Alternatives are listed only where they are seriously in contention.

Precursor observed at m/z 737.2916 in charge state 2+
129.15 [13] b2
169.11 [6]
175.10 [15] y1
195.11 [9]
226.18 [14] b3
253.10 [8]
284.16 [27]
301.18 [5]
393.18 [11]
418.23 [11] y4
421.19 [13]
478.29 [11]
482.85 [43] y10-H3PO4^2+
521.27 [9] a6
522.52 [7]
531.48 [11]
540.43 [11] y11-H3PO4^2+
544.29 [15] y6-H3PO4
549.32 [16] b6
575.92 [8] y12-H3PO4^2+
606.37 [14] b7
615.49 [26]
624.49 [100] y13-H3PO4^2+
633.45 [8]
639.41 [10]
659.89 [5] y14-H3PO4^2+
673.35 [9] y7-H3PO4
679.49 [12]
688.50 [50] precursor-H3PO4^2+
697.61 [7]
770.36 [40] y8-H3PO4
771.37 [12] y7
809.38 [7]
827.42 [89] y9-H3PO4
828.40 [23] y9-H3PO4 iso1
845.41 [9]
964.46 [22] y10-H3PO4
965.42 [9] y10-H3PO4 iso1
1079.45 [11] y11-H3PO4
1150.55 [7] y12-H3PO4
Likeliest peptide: GAPADHGPEGS[Phospho]GGER (confidence 99%)
Modifications: phosphorylation on S11
Molecular formula: C55H85N20O26P
Bond coverage: 7 of 14
Observed mass: 1472.569 Da
Residues the ladder does not order: G1-A2, A4-H6, E9-S11, G12-E14

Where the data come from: Taxon: Mus musculus. The spectra were recorded on Orbitrap Fusion Lumos. Fragments were measured at unit resolution, so match them within 0.5 m/z.